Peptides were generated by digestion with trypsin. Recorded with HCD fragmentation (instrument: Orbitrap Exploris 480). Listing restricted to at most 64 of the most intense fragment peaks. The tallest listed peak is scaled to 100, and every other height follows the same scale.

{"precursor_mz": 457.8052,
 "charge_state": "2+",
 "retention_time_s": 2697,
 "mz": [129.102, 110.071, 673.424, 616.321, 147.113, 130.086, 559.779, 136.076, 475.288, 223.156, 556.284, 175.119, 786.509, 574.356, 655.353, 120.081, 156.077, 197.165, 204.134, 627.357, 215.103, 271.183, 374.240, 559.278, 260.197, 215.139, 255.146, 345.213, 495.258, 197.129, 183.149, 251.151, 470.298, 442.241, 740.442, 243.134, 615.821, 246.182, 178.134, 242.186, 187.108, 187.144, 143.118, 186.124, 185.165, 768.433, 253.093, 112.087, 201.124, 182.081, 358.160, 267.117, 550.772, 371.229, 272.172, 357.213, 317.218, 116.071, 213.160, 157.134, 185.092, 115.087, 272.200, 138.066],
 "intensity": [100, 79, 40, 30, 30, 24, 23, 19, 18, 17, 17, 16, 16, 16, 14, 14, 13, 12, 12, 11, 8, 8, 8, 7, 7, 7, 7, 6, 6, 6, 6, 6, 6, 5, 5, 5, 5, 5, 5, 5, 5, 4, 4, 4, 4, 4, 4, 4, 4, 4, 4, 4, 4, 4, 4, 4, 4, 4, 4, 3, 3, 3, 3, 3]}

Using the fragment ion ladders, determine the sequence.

The precursor sits at m/z 457.8052 with charge 2+, so the neutral mass is 913.596 Da.

Reading from the C-terminal end, the y series starts at water plus a proton (19.018):
y1 147.113: +128.095 = K
y2 260.197: +113.084 = L/I
y3 374.240: +114.043 = N
y5 574.356: +200.116 = a mass that would fit L/I + S, or T + V
y6 673.424: +99.068 = V
y7 786.509: +113.085 = L/I
How far from the last y ion to MH+? 128.09 = K

What the steps support is KLV(200.116 Da)NLK; they leave the rest open. L stands for leucine or isoleucine, which have the same mass.

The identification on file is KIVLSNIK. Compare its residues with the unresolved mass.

- LS: calculated 200.116, observed 200.116
Peptide mass: 913.596 Da (calculated).

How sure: fairly high, 95%
Fragment matches:
129.102,y1-H2O
673.424,y6
147.113,y1
130.086,y1-NH3
786.509,y7
574.356,y5
374.240,y3
260.197,y2
242.186,b2
357.213,y3-NH3